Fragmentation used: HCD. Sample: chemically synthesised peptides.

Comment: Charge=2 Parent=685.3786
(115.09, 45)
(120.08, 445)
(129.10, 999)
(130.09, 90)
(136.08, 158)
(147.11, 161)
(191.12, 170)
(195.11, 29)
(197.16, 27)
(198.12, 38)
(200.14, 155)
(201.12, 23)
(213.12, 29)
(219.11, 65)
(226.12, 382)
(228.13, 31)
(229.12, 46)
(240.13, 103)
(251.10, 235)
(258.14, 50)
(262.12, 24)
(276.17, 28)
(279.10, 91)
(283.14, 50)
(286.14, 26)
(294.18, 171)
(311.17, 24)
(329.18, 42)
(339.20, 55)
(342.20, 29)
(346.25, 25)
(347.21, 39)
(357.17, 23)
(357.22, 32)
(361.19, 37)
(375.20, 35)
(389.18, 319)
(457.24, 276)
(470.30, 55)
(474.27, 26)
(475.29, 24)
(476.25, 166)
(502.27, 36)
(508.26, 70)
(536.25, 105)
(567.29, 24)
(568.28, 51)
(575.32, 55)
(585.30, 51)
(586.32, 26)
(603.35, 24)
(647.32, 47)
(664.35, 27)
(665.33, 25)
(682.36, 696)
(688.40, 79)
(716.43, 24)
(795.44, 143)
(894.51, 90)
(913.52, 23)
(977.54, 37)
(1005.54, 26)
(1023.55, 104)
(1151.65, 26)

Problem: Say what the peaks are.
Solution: 120.08 = imm(F); 129.10 = y1-H2O; 130.09 = y1-NH3; 136.08 = imm(Y); 147.11 = y1; 191.12 = a2; 198.12 = int PQ-CO; 200.14 = int AK; 201.12 = int EV-CO; 219.11 = b2; 226.12 = int PQ; 229.12 = int EV; 240.13 = int KE-H2O; 258.14 = int KE; 276.17 = y2-H2O; 294.18 = y2; 311.17 = int AKE-H2O; 329.18 = int AKE; 339.20 = int LPQ; 342.20 = int EVL; 347.21 = b3; 389.18 = int PQY; 457.24 = y3; 470.30 = int KEVL; 476.25 = b4; 502.27 = int LPQY; 536.25 = int PQYF; 567.29 = y4-H2O; 568.28 = y4-NH3; 575.32 = b5; 585.30 = y4; 665.33 = y5-NH3; 682.36 = y5; 688.40 = b6; 795.44 = y6; 894.51 = y7; 913.52 = b8; 1005.54 = y8-H2O; 1023.55 = y8; 1151.65 = y9

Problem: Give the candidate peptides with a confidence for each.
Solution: FAKEVLPQYFK (prob. 0.99)
Looks chimeric with: DYINFIQEKAK/2 at m/z 684.86, with 279.10 = b2; 346.25 = y3; 475.29 = y4; 603.35 = y5; 716.43 = y6; 977.54 = y8